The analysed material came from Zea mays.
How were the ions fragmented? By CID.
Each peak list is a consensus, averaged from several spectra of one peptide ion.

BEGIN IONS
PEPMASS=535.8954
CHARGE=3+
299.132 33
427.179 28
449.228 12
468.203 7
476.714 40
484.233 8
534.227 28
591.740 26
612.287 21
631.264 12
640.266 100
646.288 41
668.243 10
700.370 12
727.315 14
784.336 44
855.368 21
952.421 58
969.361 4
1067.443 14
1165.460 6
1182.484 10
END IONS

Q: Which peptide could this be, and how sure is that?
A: YYPDDPAGDYHHR - 0.99

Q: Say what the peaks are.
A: 449.228: y3+, 612.287: y4+, 727.315: y5+, 784.336: y6+, 855.368: y7+, 952.421: y8+, 476.714: y8++, 1067.443: y9+, 534.227: y9++, 1182.484: y10+, 591.740: y10++, 640.266: y11++, 427.179: y11+++, 468.203: y8-NH3++, 631.264: y11-H2O++, 299.132: a2+